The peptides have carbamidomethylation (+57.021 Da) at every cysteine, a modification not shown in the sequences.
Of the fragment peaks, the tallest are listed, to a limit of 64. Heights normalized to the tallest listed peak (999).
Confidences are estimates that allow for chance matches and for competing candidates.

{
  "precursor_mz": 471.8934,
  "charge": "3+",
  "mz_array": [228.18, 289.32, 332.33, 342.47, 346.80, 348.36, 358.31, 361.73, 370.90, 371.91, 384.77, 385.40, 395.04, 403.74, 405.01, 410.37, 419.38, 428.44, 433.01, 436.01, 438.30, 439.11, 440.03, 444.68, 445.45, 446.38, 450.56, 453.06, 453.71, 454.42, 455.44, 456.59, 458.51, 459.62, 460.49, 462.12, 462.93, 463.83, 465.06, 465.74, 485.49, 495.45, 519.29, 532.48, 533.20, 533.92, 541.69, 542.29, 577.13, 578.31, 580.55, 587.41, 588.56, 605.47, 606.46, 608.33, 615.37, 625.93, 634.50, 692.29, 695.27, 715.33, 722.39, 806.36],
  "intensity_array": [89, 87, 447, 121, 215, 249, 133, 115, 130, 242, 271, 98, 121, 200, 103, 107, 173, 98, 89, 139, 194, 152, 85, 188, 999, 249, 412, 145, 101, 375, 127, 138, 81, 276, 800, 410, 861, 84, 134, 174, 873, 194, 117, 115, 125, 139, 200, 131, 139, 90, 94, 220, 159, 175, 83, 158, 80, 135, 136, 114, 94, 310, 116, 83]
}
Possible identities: {"M[+15.9949]KETADNYLGQK": 0.99}
Modified residues: oxidation on M1 | Chemical formula: C59H96N16O22S | Calculated monoisotopic mass: 1412.6606 Da | Mass error: -1.6 ppm | Intensity explained: 31% | Bonds covered: 5 of 11 | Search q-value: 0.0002 | Observed mass: 1412.658 Da | Residues whose order the peaks leave open: M1-A5, G10-K12
Peak identities: 445.45 is y4; 485.49 is b8^2; 332.33 is y3; 446.38 is y4 isotope; 346.80 is b6^2; 403.74 is b7^2; 541.69 is b9^2; 419.38 is y7^2; 608.33 is y5; 577.13 is b5; 722.39 is y6; 361.73 is y6^2; 692.29 is b6; 289.32 is b5^2; 806.36 is b7

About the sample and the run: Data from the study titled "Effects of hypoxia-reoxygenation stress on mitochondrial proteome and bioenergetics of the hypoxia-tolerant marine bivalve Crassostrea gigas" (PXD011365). Material from Magallana gigas was analysed. The sample: material: gill mitochondria; extract: phosphoprotein-enriched mitochondrial proteins. Digest: trypsin. Fragment tolerance: 0.5 m/z.